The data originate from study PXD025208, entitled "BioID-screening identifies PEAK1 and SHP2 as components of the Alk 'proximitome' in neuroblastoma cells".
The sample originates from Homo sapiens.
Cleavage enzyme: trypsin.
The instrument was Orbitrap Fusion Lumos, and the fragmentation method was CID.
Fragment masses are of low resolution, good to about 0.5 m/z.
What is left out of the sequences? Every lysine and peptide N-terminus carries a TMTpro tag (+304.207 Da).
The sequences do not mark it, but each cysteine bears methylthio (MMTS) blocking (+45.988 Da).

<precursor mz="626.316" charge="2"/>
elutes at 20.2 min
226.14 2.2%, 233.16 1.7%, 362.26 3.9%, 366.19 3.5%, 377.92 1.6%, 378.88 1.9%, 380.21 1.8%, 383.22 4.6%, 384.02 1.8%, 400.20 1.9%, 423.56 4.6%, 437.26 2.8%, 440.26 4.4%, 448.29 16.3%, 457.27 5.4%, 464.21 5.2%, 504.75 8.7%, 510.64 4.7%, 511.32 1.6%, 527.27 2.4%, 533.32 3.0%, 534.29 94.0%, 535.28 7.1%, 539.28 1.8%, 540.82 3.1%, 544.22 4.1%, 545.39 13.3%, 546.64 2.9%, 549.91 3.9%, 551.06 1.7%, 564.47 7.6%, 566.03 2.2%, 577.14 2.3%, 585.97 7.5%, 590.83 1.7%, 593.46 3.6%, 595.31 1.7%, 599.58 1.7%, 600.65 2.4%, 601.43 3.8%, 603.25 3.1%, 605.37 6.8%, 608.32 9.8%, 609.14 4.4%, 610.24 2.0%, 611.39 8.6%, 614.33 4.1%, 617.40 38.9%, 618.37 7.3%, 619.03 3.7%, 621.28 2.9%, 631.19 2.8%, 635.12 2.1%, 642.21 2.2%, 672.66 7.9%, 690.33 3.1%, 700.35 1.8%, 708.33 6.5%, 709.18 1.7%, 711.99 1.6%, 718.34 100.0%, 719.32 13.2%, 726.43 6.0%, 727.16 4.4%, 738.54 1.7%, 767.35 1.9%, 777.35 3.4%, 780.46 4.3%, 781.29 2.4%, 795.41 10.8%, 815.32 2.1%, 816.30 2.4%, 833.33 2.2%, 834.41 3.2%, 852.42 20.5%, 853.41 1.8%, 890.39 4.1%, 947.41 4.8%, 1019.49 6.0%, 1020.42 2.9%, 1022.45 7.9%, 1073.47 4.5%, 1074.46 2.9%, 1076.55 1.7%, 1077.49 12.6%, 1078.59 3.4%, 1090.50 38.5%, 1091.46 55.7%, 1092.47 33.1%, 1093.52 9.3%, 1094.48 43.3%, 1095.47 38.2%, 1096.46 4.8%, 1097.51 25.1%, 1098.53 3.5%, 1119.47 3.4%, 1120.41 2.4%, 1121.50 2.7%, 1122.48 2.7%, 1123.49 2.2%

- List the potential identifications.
  GGDSSSGPQR [0.99]

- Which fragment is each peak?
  {"b1": 362.26, "y3-NH3": 383.22, "y3": 400.20, "y4-NH3": 440.26, "y4": 457.27, "y5-NH3": 527.27, "b3": 534.29, "b3 isotope": 535.28, "y5": 544.22, "b4-H2O": 603.25, "y6-NH3": 614.33, "prec-H2O^2+": 617.40, "b4": 621.28, "b5-H2O": 690.33, "b5": 708.33, "b5 isotope": 709.18, "y7": 718.34, "y7 isotope": 719.32, "b6-H2O": 777.35, "b6": 795.41, "y8-H2O": 815.32, "y8": 833.33, "b7-H2O": 834.41, "b7": 852.42, "b7 isotope": 853.41, "y9": 890.39, "b9": 1077.49, "b9 isotope": 1078.59}

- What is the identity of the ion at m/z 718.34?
  The annotation at m/z 718.34 is y7, which stands for the last 7 residues (SSSGPQR), charge 1+.

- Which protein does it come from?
  Vacuolar ATPase assembly protein VMA12 (VMA12, Q8N511), residues 44 to 53.